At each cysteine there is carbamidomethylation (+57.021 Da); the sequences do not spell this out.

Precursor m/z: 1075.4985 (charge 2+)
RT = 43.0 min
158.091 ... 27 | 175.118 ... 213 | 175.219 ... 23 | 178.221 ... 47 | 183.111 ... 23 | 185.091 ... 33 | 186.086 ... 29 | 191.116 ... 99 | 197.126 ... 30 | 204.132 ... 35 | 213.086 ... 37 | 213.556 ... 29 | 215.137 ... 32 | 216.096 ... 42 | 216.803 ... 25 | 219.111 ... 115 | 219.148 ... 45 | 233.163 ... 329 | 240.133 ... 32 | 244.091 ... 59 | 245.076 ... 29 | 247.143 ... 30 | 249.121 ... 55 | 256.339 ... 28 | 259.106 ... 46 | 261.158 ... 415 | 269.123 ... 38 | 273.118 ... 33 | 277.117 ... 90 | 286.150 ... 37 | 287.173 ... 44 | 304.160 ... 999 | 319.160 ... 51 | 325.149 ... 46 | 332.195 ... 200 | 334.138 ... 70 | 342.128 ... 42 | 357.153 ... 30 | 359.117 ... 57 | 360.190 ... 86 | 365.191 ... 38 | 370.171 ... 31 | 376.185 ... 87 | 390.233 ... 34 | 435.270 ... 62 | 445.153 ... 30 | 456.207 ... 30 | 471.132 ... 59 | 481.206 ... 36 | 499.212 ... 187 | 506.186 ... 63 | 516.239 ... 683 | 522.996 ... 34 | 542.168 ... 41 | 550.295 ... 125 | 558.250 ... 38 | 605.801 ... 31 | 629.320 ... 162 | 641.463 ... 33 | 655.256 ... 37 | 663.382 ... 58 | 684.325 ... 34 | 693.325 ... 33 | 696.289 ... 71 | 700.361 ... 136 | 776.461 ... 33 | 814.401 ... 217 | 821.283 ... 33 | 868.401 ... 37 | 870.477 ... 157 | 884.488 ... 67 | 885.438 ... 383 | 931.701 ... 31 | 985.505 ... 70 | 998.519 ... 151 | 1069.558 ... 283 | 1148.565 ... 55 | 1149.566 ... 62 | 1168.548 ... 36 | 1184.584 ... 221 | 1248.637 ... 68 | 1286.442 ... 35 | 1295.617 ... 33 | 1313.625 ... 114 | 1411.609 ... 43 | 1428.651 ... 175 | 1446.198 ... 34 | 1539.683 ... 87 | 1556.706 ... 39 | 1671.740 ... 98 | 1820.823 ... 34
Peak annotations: 175.118 = y1, 304.160 = y2, 516.239 = y4, 629.320 = y5, 700.361 = y6, 814.401 = y7, 885.438 = y8, 998.519 = y9, 1069.558 = y10, 1184.584 = y11, 1313.625 = y12, 1428.651 = y13, 1556.706 = y14, 1671.740 = y15, 261.158 = b2, 332.195 = b3, 158.091 = y1-NH3, 286.150 = y2-H2O, 499.212 = y4-NH3, 1295.617 = y12-H2O, 1539.683 = y14-NH3, 233.163 = a2, 185.091 = int PD-CO, 186.086 = int AN, 191.116 = int FA-CO, 213.086 = int PD, 216.096 = int DQ-CO, 219.111 = int FA, 244.091 = int DQ, 245.076 = int DE, 334.138 = int AFD, 342.128 = int PDE, 359.117 = int DQD, 481.206 = int FAFD, 506.186 = int FDQD
Candidate peptides:
* LFAFDQDEDALANALPDER [confident, 99%]
Modifications: none | Calculated mass: 2148.9964 Da | Mass error: -6.5 ppm | Bonds covered: 16 of 18 | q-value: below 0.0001 | Species: Flavobacterium johnsoniae | Measured neutral mass: 2148.982 Da

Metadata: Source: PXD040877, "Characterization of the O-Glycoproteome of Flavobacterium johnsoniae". Derived from Flavobacterium johnsoniae UW101. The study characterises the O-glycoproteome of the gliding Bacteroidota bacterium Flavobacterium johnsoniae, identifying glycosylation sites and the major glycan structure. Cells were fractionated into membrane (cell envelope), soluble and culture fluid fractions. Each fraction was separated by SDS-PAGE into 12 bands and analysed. Cleaved with trypsin. The data come from Orbitrap Fusion Lumos.